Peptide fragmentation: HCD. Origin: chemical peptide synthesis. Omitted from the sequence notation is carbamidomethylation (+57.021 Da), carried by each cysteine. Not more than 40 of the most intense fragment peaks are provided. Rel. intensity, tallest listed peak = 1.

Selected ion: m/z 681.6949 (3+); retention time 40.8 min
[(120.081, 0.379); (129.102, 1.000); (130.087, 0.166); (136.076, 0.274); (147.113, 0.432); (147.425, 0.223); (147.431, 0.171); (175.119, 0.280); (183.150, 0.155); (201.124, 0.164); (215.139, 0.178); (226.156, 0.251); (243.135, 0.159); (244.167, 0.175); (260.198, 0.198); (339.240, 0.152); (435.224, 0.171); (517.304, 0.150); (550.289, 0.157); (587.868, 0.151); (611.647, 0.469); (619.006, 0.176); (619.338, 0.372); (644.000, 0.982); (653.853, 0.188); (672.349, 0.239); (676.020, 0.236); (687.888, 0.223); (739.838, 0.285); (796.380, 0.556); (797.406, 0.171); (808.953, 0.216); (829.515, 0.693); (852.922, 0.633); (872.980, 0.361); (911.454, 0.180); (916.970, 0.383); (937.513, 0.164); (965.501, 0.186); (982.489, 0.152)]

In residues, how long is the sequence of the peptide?
Its length is 17 residues.

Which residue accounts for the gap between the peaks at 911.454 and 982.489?
With a residue mass of 71.037, alanine (A) matches the gap of 71.035.

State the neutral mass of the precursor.
First m/z − 1.00728, then × 3: 2042.063 Da.

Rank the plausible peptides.
LPKLLACQHAFCAICLK
P(correct): 0.99

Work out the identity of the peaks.
147.113 is y1, 260.198 is y2, 911.454 is y7, 982.489 is y8, 739.838 is y12(2+), 796.380 is y13(2+), 852.922 is y14(2+), 916.970 is y15(2+), 611.647 is y15(3+), 965.501 is y16(2+), 644.000 is y16(3+), 339.240 is b3, 129.102 is y1-H2O, 130.087 is y1-NH3, 183.150 is a2, 676.020 is parent-NH3(3+), 120.081 is F immonium